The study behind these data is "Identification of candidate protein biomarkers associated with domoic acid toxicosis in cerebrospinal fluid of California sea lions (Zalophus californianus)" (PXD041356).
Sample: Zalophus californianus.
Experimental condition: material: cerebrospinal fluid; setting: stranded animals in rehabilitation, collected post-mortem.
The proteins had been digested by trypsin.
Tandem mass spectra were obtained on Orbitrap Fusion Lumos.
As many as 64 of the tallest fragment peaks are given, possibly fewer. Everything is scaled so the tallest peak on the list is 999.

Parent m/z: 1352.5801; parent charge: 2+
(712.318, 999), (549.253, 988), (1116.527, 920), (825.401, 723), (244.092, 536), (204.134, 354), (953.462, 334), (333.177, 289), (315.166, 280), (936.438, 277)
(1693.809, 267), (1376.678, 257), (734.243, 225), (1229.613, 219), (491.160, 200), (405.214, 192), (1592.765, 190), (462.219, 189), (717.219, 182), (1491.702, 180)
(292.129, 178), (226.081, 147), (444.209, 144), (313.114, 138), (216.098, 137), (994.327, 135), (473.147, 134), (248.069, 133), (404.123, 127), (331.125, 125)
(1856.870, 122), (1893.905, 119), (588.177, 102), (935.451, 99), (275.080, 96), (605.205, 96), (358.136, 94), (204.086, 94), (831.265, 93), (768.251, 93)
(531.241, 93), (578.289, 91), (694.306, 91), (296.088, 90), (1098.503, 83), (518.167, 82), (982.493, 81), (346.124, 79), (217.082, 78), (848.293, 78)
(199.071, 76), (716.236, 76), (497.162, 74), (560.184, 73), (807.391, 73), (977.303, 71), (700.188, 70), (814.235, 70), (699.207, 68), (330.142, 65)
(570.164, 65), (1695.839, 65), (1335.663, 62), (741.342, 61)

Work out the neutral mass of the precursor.
Evaluating 2 × (m/z − 1.00728) gives 2703.146 Da.

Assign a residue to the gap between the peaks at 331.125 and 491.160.
The residue matching the gap of 160.035 is cysteine (C) with carbamidomethylation, residue mass 160.031.

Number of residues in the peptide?
Its length is 22 residues.

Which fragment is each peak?
204.134 y2 +GK, 333.177 y3 +E, 462.219 y4 +E, 549.253 y5 +S, 712.318 y6 +Y, 825.401 y7 +L, 953.462 y8 +Q, 1116.527 y9 +Y, 1229.613 y10 +I, 1376.678 y11 +F, 1491.702 y12 +D, 1592.765 y13 +T, 1693.809 y14 +T, 1856.870 y15 +Y, 244.092 b2 +NE, 331.125 b3 +S, 491.160 b4 +C(+57.02), 605.205 b5 +N, 734.243 b6 +E, 848.293 b7 +N, 315.166 y3-H2O, 444.209 y4-H2O, 531.241 y5-H2O, 694.306 y6-H2O, 807.391 y7-H2O, 935.451 y8-H2O, 936.438 y8-NH3, 1098.503 y9-H2O, 226.081 b2-H2O, 313.114 b3-H2O, 473.147 b4-H2O, 588.177 b5-NH3, 716.236 b6-H2O, 717.219 b6-NH3, 831.265 b7-NH3, 994.327 b8-NH3, 216.098 a2, 199.071 int(ES-H2O), 217.082 int(ES), 248.069 int(SC(+57.02)), 275.080 int(C(+57.02)N), 292.129 int(YQ), 346.124 int(SEE), 358.136 int(NEN), 404.123 int(C(+57.02)NE), 405.214 int(IYQ), 518.167 int(C(+57.02)NEN)

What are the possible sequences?
NESC(+57.02)NENYTTDFIYQLYSEEGK (99%)

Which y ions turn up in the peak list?
y2, y3, y4, y5, y6, y7, y8, y9, y10, y11, y12, y13, y14 and y15.